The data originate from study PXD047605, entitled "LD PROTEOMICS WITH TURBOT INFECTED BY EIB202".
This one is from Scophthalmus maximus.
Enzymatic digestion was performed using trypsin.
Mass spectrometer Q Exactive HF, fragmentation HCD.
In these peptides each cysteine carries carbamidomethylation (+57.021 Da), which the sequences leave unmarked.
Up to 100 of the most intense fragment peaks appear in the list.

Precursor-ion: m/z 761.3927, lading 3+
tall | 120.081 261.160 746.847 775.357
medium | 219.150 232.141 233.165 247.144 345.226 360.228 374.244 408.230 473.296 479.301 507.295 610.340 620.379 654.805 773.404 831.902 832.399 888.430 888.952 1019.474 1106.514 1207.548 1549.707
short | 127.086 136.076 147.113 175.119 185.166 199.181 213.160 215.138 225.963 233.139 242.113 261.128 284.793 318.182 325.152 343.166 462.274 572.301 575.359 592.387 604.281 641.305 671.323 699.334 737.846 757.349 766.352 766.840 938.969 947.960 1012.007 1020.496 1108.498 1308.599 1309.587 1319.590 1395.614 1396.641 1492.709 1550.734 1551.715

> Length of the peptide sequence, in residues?
20 residues in total.

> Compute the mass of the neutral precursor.
2281.156 Da, which is the difference m/z − 1.00728 multiplied by 3.

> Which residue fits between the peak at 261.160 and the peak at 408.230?
They sit 147.070 apart, and that matches phenylalanine (F) (residue mass 147.068).

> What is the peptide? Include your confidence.
- FLFVLLGPSTTSMDYHQIGR (prob. 99%)

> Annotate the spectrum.
| m/z | ion |
|---|---|
| 175.119 | y1 |
| 232.141 | y2 |
| 345.226 | y3 |
| 610.340 | y5 |
| 773.404 | y6 |
| 888.430 | y7 |
| 1019.474 | y8 |
| 1106.514 | y9 |
| 1207.548 | y10 |
| 604.281 | y10++ |
| 1308.599 | y11 |
| 654.805 | y11++ |
| 1395.614 | y12 |
| 746.847 | y13++ |
| 1549.707 | y14 |
| 775.357 | y14++ |
| 831.902 | y15++ |
| 261.160 | b2 |
| 408.230 | b3 |
| 507.295 | b4 |
| 620.379 | b5 |
| 737.846 | y13-H2O++ |
| 766.352 | y14-H2O++ |
| 766.840 | y14-NH3++ |
| 233.165 | a2 |
| 479.301 | a4 |
| 592.387 | a5 |
| 185.166 | int. VL-CO |
| 213.160 | int. VL |
| 219.150 | int. FV-CO |
| 242.113 | int. GPS |
| 247.144 | int. FV |
| 360.228 | int. LFV |
| 120.081 | imm. F |
| 136.076 | imm. Y |
| 832.399 | y15++ 13C |

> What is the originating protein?
Anion exchange protein (slc4a2b, A0A8D3AYS7), residues 668 to 687; the same sequence is also encoded elsewhere (other genes: 2).